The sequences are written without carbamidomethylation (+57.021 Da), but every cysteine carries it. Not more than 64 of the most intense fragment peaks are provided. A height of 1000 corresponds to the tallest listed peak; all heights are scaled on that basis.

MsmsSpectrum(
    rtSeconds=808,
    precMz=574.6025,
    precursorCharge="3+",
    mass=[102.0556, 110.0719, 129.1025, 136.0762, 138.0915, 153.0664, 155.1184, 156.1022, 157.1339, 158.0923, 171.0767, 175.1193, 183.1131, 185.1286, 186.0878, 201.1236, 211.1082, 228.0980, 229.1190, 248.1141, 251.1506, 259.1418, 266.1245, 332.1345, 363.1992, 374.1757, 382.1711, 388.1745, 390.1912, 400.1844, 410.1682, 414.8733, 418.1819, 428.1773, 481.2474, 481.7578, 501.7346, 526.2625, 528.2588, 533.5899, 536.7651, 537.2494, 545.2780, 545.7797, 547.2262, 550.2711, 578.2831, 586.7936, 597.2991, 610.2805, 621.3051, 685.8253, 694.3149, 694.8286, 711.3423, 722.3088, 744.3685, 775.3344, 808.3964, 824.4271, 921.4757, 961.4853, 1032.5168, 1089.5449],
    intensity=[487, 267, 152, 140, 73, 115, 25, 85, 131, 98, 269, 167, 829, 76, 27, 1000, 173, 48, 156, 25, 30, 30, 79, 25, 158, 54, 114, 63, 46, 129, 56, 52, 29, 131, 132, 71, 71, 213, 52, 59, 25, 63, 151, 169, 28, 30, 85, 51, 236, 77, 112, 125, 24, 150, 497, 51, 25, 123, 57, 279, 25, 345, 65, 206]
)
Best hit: EIENM[Oxidation]GAHLNAYTSR
Chance of being right: 99%
PTMs: oxidation on M5 | Formula: C71H112N22O26S | Mass error: +1.0 ppm | Matched intensity: 44% | Bond coverage: 9 of 14 | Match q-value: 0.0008 | From protein: Mitochondrial-processing peptidase subunit beta (PMPCB, O75439) | Organism: Homo sapiens | Residues the ladder does not order: E1-M5, T13-S14
Peak annotations:
y1 +R: 175.12
y3 +TS: 363.20
y4 +Y: 526.26
y5 +A: 597.30
y6 +N: 711.34
y7 +L: 824.43
y8 +H: 961.49
y8++: 481.25
y9 +A: 1032.52
y10 +G: 1089.54
y10++: 545.28
y1-NH3: 158.09
y6-NH3: 694.31
y10-NH3++: 536.77
y11-NH3++: 610.28
b13-NH3++: 722.31
a1: 102.06
internal NA: 186.09
internal HL: 251.15
internal GAH: 266.12
immonium H: 110.07
immonium Y: 136.08
y10++ isotope: 545.78

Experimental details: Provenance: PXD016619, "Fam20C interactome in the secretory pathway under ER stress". The specimen is from Homo sapiens. The digest was prepared with trypsin. The peptide ions were fragmented by HCD; the mass spectrometer was Q Exactive.